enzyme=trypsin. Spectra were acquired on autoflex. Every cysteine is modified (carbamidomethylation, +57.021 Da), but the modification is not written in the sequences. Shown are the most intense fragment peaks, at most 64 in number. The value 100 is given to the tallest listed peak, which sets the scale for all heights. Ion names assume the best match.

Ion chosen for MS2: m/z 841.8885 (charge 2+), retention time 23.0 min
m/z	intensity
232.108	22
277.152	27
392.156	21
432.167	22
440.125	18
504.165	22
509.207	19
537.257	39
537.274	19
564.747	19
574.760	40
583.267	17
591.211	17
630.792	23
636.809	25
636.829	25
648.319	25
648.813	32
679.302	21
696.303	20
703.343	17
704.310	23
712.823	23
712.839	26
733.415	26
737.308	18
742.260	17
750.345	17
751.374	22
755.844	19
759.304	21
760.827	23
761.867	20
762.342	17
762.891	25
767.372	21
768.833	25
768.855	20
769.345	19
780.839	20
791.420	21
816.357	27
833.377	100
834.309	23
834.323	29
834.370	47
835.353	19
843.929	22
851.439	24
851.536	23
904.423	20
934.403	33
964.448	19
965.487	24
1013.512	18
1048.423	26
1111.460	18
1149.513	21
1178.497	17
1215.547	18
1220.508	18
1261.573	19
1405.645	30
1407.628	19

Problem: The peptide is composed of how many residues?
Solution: Residues: 14.

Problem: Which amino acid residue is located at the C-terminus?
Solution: Lysine, i.e. K.

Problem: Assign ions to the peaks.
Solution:
232.108	a2
537.274	y4
564.747	b10-H2O²⁺
591.211	b5
630.792	b11²⁺
703.343	y12-H2O²⁺
704.310	b12²⁺
761.867	y13²⁺
768.833	b13²⁺
833.377	precursor-NH3²⁺
834.323	b7
1405.645	y12-H2O
1407.628	b12

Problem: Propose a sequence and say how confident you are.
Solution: CVEDSKDVNVNFEK, good

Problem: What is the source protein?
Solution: Prostaglandin E synthase 3 (PTGES3, Q15185), residues 20 to 33.